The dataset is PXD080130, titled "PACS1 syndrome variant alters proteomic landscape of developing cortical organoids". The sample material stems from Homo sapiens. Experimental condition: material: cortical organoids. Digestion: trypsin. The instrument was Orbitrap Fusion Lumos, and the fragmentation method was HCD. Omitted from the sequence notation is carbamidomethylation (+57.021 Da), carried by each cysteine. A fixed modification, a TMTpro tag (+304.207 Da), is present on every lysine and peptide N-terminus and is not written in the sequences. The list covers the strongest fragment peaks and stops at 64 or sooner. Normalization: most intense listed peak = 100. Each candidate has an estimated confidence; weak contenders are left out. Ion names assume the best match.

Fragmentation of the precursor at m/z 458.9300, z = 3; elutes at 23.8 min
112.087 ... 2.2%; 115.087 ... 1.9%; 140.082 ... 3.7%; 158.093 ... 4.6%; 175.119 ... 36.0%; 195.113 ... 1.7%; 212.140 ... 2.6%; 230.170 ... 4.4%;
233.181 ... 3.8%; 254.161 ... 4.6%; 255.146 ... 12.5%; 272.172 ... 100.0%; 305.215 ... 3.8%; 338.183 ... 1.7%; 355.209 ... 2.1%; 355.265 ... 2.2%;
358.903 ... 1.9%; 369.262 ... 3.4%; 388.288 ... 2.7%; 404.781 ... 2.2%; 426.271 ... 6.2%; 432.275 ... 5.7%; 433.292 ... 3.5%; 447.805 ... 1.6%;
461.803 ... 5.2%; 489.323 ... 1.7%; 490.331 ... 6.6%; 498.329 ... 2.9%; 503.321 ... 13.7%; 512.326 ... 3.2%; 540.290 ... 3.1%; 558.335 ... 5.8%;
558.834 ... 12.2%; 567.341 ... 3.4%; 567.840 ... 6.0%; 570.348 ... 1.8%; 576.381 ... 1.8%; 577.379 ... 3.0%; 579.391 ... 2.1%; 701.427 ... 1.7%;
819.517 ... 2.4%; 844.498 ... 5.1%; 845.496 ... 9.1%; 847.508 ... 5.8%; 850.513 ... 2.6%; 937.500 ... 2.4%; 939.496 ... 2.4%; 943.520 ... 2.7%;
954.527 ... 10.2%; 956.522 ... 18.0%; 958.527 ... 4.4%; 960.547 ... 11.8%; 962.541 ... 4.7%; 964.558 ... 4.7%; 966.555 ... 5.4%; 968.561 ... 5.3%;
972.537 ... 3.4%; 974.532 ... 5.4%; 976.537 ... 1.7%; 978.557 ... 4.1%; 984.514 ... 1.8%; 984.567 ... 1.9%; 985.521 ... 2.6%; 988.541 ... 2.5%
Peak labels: 112.087 -> R-17 immonium, 158.093 -> y1-17, 175.119 -> y1, 254.161 -> y2-18, 255.146 -> y2-17, 272.172 -> y2, 305.215 -> intact tag, 355.209 -> y3-98, 369.262 -> b1(2+), 404.781 -> b2(2+), 426.271 -> precursor-98(3+), 433.292 -> b3(2+), 461.803 -> b4(2+), 503.321 -> b5-98(2+), 540.290 -> y6-98
Peptide call: KAGGT[+79.9663]PR
Reliability: 99%
Elemental formula: C44[13C]14H102N13[15N]4O18P
Mass error: +0.3 ppm
Bond coverage: 6 of 6
Protein: Histone H1.2 (H1-2, P16403)
Position in protein: 27-33
Residues whose order the peaks leave open: none